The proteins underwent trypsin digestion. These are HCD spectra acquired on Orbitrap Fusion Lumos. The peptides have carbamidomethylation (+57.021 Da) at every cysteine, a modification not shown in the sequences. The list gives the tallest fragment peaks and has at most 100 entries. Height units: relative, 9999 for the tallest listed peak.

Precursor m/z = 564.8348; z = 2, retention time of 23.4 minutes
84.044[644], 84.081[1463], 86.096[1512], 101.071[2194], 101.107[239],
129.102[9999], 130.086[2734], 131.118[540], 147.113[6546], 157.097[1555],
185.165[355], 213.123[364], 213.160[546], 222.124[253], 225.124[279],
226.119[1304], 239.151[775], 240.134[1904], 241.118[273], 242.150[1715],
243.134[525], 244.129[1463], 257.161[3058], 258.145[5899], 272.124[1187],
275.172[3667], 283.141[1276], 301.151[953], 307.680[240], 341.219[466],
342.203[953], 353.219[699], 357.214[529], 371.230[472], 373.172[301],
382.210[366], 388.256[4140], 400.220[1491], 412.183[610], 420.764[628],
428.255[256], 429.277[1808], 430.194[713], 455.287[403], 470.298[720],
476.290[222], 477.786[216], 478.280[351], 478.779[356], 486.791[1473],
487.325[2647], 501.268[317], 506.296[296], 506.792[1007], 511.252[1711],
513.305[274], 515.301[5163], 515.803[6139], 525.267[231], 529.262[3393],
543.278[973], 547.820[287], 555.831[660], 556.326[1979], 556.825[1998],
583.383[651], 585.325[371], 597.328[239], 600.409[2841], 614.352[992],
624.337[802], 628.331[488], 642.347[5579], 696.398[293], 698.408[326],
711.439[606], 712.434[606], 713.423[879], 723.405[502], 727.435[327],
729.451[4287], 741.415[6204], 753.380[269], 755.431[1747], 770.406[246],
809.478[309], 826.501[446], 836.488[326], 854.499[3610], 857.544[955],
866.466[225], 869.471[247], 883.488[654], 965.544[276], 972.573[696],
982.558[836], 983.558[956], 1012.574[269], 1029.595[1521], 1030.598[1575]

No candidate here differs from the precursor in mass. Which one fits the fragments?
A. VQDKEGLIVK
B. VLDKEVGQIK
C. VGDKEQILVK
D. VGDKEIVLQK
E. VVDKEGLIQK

Answer: D, VGDKEIVLQK.

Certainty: 0.99
Fragment matches: 147.11 y1, 275.17 y2, 388.26 y3, 487.33 y4, 600.41 y5, 729.45 y6, 857.54 y7, 429.28 y7(2+), 972.57 y8, 486.79 y8(2+), 1029.60 y9, 515.30 y9(2+), 157.10 b2, 272.12 b3, 400.22 b4, 529.26 b5, 642.35 b6, 741.42 b7, 854.50 b8, 982.56 b9, 130.09 y1-NH3, 257.16 y2-H2O, 258.15 y2-NH3, 371.23 y3-NH3, 470.30 y4-NH3, 583.38 y5-NH3, 711.44 y6-H2O, 420.76 y7-NH3(2+), 477.79 y8-H2O(2+), 478.28 y8-NH3(2+), 1012.57 y9-NH3, 506.30 y9-H2O(2+), 506.79 y9-NH3(2+), 382.21 b4-H2O, 511.25 b5-H2O, 624.34 b6-H2O, 723.41 b7-H2O, 836.49 b8-H2O, 129.10 a2, 244.13 a3, 501.27 a5, 614.35 a6, 713.42 a7, 826.50 a8, 555.83 precursor-H2O(2+), 556.33 precursor-NH3(2+), 185.17 internal-IV-CO, 213.16 internal-IV, 225.12 internal-EI-H2O, 242.15 internal-LQ, 243.13 internal-EI, 301.15 internal-GDK, 341.22 internal-VLQ, 342.20 internal-EIV, 373.17 internal-DKE, 430.19 internal-GDKE, 455.29 internal-EIVL, 84.04 imm. E-H2O, 84.08 imm. K-NH3, 86.10 imm. L/I, 101.07 imm. Q, 101.11 imm. K, 478.78 y8-NH3(2+)+i, 515.80 y9(2+)+i, 556.83 precursor-NH3(2+)+i, 983.56 b9+i, 1030.60 y9+i